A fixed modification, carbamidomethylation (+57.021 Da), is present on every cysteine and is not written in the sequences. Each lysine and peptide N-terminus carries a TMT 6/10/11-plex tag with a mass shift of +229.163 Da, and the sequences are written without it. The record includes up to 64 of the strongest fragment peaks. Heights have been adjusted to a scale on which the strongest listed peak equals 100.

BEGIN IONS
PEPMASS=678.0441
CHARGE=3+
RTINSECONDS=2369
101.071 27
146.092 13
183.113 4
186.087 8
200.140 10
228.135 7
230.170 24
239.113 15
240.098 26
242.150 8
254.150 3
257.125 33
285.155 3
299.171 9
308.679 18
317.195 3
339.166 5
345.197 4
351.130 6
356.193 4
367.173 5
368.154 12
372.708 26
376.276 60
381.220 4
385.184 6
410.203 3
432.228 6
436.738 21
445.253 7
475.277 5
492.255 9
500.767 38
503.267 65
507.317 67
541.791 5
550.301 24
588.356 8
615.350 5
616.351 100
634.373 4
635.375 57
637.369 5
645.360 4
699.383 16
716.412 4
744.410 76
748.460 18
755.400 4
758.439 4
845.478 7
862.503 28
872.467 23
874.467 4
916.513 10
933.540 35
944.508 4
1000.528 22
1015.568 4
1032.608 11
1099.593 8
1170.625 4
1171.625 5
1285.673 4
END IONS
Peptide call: DSAIQQQVANLQMK (confidence 0.99)
Precursor mass error: -4.1 ppm
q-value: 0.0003
From protein: Cytoplasmic dynein 1 heavy chain 1 (Dync1h1, Q9JHU4)
Location: 1227-1240
Taxon: Mus musculus
Precursor neutral mass: 2031.110 Da
Fragment ions: 101.07 (Imm-Q), 186.09 (int(AN)), 200.14 (int(QV-CO)), 228.14 (int(QV)), 230.17 (tag ion), 242.15 (int(IQ)), 257.13 (int(QQ)), 285.16 (int(VAN)), 299.17 (int(QVA)), 345.20 (b1), 356.19 (int(QQV)), 376.28 (y1), 385.18 (int(QQQ)), 432.23 (b2), 503.27 (b3), 507.32 (y2), 588.36 (a4), 616.35 (b4), 635.38 (y3), 716.41 (a5), 744.41 (b5), 748.46 (y4), 845.48 (y5-NH3), 862.50 (y5), 872.47 (b6), 916.51 (y6-NH3), 933.54 (y6), 1000.53 (b7), 1032.61 (y7), 1099.59 (b8), 1170.63 (b9), 1171.63 (b9 M+1)

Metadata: The sample analysed here came from Mus musculus. The study compares brain proteomes of wobbler mice, a model of amyotrophic lateral sclerosis (ALS), with wild-type littermates. Samples were TMT-labelled, pooled and fractionated at high pH; each run is one fraction of the pooled mixture. The sample: material: brain; tmt mix: wobbler and wild type; fraction: 12. The proteins underwent trypsin digestion. Spectra were acquired on Q Exactive.